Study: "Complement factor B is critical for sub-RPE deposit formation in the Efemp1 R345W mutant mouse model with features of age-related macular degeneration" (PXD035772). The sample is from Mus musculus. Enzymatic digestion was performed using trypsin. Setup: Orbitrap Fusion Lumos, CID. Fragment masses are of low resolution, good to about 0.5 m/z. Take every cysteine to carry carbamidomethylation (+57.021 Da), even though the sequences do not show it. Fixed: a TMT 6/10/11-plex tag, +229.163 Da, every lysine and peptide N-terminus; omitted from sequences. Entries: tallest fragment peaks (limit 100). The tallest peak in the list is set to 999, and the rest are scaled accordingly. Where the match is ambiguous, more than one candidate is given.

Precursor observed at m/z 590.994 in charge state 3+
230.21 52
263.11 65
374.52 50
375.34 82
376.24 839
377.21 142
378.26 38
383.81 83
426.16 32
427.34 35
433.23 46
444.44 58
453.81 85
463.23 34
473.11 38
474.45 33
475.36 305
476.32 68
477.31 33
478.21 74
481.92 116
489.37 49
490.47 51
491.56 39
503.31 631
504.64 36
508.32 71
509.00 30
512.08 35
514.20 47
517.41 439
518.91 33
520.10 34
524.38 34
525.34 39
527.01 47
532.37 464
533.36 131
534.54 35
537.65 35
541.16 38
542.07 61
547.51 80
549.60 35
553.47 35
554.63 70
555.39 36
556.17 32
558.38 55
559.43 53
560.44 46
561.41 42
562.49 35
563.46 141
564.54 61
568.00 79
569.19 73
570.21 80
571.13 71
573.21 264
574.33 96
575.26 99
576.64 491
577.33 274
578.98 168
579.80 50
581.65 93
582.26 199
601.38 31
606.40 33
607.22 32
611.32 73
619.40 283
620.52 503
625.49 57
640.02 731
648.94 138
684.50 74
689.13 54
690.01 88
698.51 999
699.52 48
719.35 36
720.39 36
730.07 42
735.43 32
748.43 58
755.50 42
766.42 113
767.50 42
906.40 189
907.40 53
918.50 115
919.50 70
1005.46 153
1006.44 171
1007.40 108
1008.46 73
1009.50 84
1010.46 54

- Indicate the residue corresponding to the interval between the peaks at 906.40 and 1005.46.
  Difference 99.06, in line with valine (V) (residue mass 99.07).

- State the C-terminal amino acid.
  It is lysine (K).

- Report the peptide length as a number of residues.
  Peptide length = 12 residues.

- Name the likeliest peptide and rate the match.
  M[Oxidation]TELADVFSGVK, 99%

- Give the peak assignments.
  376.24 = y1, 475.36 = y2, 532.37 = y3, 619.40 = y4, 766.42 = y5, 383.81 = y5++, 433.23 = y6++, 478.21 = b2, 720.39 = b4, 906.40 = b6, 453.81 = b6++, 1005.46 = b7, 503.31 = b7++, 576.64 = b8++, 620.52 = b9++, 648.94 = b10++, 698.51 = b11++, 601.38 = y4-H2O, 748.43 = y5-H2O, 481.92 = y7-H2O++, 517.41 = y8-H2O++, 640.02 = b10-H2O++, 476.32 = y2 isotope, 533.36 = y3 isotope, 767.50 = y5 isotope, 907.40 = b6 isotope

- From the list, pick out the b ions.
  b2, b4, b6, b7, b8, b9, b10 and b11.